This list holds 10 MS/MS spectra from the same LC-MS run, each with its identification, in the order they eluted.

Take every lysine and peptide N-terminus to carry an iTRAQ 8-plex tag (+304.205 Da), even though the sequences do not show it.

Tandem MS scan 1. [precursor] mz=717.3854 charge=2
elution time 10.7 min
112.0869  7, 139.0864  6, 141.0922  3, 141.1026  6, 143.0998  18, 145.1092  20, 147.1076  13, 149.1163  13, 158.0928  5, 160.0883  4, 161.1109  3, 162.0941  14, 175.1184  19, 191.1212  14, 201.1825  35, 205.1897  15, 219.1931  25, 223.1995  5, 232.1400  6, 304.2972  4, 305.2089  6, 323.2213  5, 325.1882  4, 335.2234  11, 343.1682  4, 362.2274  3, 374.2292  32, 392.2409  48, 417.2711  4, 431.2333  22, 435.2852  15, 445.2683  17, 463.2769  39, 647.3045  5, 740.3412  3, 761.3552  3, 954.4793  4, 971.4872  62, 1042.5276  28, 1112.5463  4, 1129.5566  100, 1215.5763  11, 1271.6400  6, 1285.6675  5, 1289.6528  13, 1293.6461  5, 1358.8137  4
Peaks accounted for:
175.12 y1 +R
232.14 y2 +G
431.23 y4 +AQ
647.30 y6 +SE
761.36 y7 +N
971.49 y9 +PL
1042.53 y10 +A
392.24 b1 +S
463.28 b2 +A
158.09 y1-NH3
343.17 y3-NH3
954.48 y9-NH3
445.27 b2-H2O
435.29 a2
325.19 int(PLN)
112.09 immonium R-NH3
305.21 intact tag
Top hit: SAPLNSEAQGR [confident, 99%]
Modifications: only the fixed ones; Molecular formula: C52[13C]7H100N19[15N]O21

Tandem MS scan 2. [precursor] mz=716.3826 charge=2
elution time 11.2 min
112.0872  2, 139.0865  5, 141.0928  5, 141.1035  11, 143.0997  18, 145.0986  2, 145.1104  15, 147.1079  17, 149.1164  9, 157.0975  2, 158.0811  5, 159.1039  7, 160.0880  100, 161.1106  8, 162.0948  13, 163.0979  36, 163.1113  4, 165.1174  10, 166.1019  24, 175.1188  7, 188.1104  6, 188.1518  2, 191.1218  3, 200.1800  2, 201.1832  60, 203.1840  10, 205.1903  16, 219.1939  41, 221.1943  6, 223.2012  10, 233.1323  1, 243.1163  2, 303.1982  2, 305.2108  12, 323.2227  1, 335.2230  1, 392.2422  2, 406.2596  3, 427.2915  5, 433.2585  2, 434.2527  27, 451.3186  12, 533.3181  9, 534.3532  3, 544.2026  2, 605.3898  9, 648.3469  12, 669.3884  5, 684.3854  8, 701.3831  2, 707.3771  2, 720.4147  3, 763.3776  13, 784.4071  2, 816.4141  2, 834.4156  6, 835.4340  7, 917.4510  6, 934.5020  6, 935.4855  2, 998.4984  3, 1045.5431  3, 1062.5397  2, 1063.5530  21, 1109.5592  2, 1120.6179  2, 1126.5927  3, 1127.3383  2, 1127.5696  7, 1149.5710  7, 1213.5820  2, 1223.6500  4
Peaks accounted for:
451.32 y1 +K
669.39 y3 +AM(ox)
784.41 y4 +D
998.50 y6 +VD
434.25 b1 +E
533.32 b2 +V
648.35 b3 +D
763.38 b4 +D
834.42 b5 +A
534.35 y2-CH4SO
605.39 y3-CH4SO
720.41 y4-CH4SO
816.41 b5-H2O
917.45 b6-CH4SO
406.26 a1
684.39 parent-CH4SO++
707.38 parent-H2O++
305.21 intact tag
Top hit: EVDDAM(ox)K [probable, 90%]
Modifications: oxidation on M6; Molecular formula: C46[13C]14H102N14[15N]2O21S

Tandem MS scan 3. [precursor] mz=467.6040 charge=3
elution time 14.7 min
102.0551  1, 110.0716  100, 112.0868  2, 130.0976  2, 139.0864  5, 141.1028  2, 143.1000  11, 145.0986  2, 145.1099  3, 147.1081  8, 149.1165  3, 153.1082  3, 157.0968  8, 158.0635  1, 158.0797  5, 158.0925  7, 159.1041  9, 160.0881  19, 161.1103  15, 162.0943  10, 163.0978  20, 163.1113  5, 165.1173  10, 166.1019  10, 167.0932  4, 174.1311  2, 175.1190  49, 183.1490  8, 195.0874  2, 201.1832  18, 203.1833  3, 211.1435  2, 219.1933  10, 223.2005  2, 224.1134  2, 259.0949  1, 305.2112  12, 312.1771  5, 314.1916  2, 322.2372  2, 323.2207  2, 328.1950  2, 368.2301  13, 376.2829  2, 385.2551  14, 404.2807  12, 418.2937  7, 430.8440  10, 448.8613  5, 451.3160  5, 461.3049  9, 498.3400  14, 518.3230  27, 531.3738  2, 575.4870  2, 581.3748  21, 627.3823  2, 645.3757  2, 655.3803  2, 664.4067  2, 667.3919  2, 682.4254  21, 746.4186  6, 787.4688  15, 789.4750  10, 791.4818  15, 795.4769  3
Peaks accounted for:
175.12 y1 +R
385.26 y3 +PI
498.34 y4 +L
645.38 y5 +M(ox)
746.42 y6 +T
404.28 b1 +V
461.30 b2 +G
518.32 b3 +G
655.38 b4 +H
328.20 b4++
158.09 y1-NH3
368.23 y3-NH3
581.37 y5-CH4SO
682.43 y6-CH4SO
376.28 a1
167.09 int(GH-CO)
183.15 int(LP-CO)
195.09 int(GH)
211.14 int(LP)
110.07 immonium H
112.09 immonium R-NH3
305.21 intact tag
Top hit: VGGHTM(ox)LPIR [confident, 99%]
Modifications: oxidation on M6; Molecular formula: C54[13C]7H105N18[15N]O16S

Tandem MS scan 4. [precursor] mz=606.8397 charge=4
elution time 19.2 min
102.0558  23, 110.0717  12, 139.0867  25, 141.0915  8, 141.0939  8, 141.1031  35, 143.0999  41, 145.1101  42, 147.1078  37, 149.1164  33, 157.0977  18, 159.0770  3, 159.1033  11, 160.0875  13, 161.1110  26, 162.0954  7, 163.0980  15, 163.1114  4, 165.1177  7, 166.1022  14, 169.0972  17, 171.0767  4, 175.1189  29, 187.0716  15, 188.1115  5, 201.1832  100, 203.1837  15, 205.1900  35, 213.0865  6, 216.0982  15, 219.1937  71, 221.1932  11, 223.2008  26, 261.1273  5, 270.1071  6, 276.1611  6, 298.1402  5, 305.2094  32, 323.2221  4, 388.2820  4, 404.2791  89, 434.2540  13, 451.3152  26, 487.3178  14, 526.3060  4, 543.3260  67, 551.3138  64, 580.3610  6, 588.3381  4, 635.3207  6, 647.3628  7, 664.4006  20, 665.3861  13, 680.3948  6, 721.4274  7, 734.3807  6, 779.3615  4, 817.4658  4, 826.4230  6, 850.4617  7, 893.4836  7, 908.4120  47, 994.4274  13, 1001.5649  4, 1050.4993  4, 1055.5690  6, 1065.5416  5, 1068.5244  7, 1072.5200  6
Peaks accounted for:
175.12 y1 +R
543.33 y5
680.39 y10++
404.28 b1 +V
551.31 b2 +M(ox)
664.40 b3 +L
721.43 b4 +G
850.46 b5 +E
1065.54 b7 +TN
526.31 y5-NH3
487.32 b2-CH4SO
298.14 int(PAE)
817.47 int(PAESK)
102.06 immonium E
305.21 intact tag
Top hit: VM(ox)LGETNPAESKPGTIR [confident, 99%]
Modifications: oxidation on M2; Molecular formula: C90[13C]14H178N28[15N]2O33S

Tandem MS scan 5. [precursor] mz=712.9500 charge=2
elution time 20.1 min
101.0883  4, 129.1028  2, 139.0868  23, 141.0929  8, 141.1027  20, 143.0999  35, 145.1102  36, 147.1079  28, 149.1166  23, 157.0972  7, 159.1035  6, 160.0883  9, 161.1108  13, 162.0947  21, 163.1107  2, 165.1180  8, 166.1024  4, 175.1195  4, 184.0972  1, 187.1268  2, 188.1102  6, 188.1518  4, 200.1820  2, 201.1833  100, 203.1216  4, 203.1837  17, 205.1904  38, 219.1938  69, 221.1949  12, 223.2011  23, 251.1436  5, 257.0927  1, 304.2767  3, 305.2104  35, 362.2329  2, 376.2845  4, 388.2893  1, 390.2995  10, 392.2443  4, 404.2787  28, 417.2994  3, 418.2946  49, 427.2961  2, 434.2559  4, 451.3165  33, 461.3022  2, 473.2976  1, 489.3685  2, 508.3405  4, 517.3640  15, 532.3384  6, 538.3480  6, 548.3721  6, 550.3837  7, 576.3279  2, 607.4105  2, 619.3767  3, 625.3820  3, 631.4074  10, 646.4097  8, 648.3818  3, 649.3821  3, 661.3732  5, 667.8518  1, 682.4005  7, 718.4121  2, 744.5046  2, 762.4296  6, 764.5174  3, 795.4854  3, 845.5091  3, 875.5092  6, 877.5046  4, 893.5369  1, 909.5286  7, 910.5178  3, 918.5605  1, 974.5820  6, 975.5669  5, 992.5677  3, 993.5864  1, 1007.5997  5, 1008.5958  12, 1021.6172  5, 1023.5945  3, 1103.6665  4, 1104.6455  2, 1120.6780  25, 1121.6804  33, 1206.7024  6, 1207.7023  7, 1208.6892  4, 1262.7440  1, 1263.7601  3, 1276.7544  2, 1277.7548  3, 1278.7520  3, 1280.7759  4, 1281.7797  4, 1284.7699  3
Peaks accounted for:
451.32 y1 +K
550.38 y2 +V
764.52 y4 +TI
1007.60 y6 +NE
418.29 b1 +L
532.34 b2 +N
661.37 b3 +E
762.43 b4 +T
875.51 b5 +I
974.58 b6 +V
390.30 a1
305.21 intact tag
Top hit: LNETIVK [probable, 90%]
Modifications: only the fixed ones; Molecular formula: C50[13C]14H113N15[15N]2O18; Protein: 26S proteasome non-ATPase regulatory subunit 14 (A0A3Q1F0N6)

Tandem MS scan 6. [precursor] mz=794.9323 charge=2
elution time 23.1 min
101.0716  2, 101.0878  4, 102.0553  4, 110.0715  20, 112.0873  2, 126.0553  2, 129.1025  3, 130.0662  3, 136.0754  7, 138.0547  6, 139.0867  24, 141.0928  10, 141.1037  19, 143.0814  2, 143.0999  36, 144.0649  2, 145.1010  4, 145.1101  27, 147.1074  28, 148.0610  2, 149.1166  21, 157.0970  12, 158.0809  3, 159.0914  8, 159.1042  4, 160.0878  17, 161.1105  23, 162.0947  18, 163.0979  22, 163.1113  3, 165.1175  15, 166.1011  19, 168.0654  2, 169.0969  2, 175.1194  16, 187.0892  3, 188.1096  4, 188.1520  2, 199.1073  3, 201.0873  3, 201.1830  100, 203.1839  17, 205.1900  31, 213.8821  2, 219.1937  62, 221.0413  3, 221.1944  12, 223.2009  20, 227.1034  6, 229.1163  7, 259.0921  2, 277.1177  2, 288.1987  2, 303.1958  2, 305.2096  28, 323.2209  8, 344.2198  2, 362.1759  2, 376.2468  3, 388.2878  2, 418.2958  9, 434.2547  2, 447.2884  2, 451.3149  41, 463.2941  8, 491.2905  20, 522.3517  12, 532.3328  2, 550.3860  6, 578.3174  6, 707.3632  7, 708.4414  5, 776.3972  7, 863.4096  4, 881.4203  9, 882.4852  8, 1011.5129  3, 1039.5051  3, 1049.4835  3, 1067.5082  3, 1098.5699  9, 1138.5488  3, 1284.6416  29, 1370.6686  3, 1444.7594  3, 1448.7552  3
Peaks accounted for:
451.31 y1 +K
522.35 y2 +A
708.44 y3 +W
882.49 y5 +SS
1098.57 y7 +SE
491.29 b1 +W
578.32 b2 +S
707.36 b3 +E
881.42 b5 +SS
1067.51 b6 +W
1138.55 b7 +A
776.40 b4-H2O
863.41 b5-H2O
1049.48 b6-H2O
463.29 a1
1039.51 a6
102.06 immonium E
159.09 immonium W
305.21 intact tag
Top hit: WSESSWAK [confident, 99%]
Modifications: only the fixed ones; Molecular formula: C59[13C]14H109N17[15N]2O20

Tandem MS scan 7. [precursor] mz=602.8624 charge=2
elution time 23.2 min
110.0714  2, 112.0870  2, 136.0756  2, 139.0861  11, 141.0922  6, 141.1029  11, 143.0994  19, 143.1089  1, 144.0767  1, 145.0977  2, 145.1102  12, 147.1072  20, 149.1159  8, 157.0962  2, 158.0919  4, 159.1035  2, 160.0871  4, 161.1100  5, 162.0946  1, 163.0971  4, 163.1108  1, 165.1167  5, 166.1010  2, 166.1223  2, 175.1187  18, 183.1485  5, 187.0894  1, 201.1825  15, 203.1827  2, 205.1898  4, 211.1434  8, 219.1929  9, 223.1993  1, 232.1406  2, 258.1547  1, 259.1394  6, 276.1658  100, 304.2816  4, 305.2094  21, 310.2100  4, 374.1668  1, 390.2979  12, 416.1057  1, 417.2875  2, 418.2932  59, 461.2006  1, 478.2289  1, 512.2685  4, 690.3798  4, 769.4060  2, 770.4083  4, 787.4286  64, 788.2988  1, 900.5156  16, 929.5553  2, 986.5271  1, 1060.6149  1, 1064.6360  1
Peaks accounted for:
175.12 y1 +R
276.17 y2 +T
478.23 y4 +SD
690.38 y6 +LV
787.43 y7 +P
418.29 b1 +I
929.56 b6
158.09 y1-NH3
258.15 y2-H2O
259.14 y2-NH3
374.17 y3-NH3
461.20 y4-NH3
769.41 y7-H2O
770.41 y7-NH3
390.30 a1
183.15 int(PL-CO)
211.14 int(PL)
310.21 int(PLV)
512.27 int(PLVSD)
112.09 immonium R-NH3
305.21 intact tag
Top hit: IPLVSDTR [confident, 98%]
Modifications: only the fixed ones; Molecular formula: C46[13C]7H93N14[15N]O16; Protein: Peroxiredoxin-1 (A0A3Q1GHG5)

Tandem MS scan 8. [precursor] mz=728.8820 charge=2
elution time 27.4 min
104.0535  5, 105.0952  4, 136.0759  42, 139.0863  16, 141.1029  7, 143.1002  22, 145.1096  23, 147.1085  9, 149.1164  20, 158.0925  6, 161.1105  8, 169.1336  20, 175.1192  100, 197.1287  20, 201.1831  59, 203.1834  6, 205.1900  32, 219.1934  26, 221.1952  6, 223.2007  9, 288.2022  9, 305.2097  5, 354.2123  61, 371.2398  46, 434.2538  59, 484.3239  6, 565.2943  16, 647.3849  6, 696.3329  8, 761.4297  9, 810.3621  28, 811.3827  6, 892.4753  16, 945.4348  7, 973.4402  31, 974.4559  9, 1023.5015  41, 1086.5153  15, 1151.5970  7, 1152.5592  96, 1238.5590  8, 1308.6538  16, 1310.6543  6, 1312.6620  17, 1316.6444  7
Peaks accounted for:
175.12 y1 +R
371.24 y3 +PV
484.32 y4 +I
647.38 y5 +Y
761.43 y6 +N
892.48 y7 +M
1023.50 y8 +M
434.25 b1 +E
565.29 b2 +M
696.33 b3 +M
973.44 b5 +NY
1086.52 b6 +I
158.09 y1-NH3
354.21 y3-NH3
169.13 int(PV-CO)
197.13 int(PV)
104.05 immonium M
136.08 immonium Y
305.21 intact tag
Top hit: EMMNYIPVR [confident, 99%]
Modifications: only the fixed ones; Molecular formula: C57[13C]7H105N16[15N]O17S2; Protein: High mobility group-T protein-like (A0A3Q1GMG2)

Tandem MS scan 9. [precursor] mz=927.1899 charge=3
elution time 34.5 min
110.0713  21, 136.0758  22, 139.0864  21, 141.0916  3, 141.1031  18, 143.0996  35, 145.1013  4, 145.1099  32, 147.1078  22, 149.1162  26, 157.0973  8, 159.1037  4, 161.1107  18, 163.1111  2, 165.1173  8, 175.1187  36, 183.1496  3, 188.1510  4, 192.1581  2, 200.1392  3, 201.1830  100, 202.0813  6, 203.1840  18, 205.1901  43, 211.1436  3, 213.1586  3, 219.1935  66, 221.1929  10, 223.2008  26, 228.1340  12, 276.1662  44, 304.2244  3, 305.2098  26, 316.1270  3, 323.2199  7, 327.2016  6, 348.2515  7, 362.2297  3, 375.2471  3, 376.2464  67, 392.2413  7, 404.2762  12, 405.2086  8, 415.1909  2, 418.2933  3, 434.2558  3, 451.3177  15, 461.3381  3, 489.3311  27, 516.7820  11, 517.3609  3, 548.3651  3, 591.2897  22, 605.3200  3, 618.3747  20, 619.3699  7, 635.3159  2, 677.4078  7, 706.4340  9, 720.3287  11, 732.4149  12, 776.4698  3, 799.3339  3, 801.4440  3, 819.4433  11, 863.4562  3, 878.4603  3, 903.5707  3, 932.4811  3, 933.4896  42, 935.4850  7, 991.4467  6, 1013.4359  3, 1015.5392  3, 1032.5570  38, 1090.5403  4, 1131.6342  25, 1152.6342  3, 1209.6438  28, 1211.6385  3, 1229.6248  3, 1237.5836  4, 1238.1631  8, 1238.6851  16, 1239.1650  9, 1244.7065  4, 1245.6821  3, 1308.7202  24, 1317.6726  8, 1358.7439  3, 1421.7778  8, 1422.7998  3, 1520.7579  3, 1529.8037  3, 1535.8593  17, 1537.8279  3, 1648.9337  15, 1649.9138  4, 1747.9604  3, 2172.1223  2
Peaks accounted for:
175.12 y1 +R
276.17 y2 +T
405.21 y3 +E
591.29 y4 +W
720.33 y5 +E
1152.63 y6 +K
1209.64 y7 +G
605.32 y7++
1308.72 y8 +V
1421.78 y9 +L
1535.86 y10 +N
1648.93 y11 +I
376.25 b1 +A
489.33 b2 +L
618.37 b3 +E
732.41 b4 +N
819.44 b5 +S
933.49 b6 +N
1032.56 b7 +V
1131.63 b8 +V
1244.71 b9 +I
1358.74 b10 +N
801.44 b5-H2O
1015.54 b7-NH3
348.25 a1
461.34 a2
327.20 int(VIN)
415.19 int(NSNV)
619.37 int(GKE)
305.21 intact tag
Top hit: ALENSNVVINLVGKEWETR [confident, 99%]
Modifications: only the fixed ones; Molecular formula: C109[13C]14H203N33[15N]2O37; Protein: NADH dehydrogenase [ubiquinone] 1 alpha subcomplex subunit 9, mitochondrial (A0A3Q1EFK6)

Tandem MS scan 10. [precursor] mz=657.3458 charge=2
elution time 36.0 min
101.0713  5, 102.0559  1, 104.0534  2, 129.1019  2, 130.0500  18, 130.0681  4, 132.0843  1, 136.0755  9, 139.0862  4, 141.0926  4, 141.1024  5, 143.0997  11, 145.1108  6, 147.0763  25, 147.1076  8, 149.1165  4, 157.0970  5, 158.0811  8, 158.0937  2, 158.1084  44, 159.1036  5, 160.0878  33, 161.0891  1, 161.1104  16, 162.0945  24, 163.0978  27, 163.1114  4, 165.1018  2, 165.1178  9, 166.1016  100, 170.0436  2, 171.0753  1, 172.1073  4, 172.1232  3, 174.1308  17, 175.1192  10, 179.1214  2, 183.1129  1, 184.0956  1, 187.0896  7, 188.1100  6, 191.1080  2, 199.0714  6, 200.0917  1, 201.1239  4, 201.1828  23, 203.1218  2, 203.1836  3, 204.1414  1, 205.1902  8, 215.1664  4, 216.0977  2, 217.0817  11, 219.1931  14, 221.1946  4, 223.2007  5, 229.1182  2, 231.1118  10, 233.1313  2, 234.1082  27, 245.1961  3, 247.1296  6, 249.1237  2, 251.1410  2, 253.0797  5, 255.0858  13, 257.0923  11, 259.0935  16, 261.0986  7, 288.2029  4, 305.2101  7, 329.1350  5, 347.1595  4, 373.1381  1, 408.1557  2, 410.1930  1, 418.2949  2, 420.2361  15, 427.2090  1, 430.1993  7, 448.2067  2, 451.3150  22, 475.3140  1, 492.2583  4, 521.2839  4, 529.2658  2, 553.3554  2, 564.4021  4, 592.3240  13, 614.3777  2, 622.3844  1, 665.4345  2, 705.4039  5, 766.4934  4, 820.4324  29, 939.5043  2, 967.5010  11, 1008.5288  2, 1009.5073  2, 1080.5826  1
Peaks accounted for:
147.08 y1 +Q
234.11 y2 +S
420.24 b1 +D
521.28 b2 +T
592.32 b3 +A
705.40 b4 +L
820.43 b5 +D
967.50 b6 +F
1080.58 b7 +L
130.05 y1-NH3
216.10 y2-H2O
217.08 y2-NH3
939.50 a6
101.07 immonium Q
305.21 intact tag
Top hit: DTALDFLSQ [confident, 99%]
Modifications: only the fixed ones; Molecular formula: C51[13C]7H92N13[15N]O20

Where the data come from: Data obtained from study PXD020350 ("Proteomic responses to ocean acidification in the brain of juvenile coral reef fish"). The analysed material came from Acanthochromis polyacanthus. Experimental condition: material: whole brain; time: juvenile, 5 weeks old; extract: protein, tryptic peptides, SCX fractionated; mixed channels: control and elevated CO2 (short-term, long-term, inter-generational) for sensitive and tolerant parental phenotypes. For digestion, trypsin was used. The instrument was Q Exactive HF.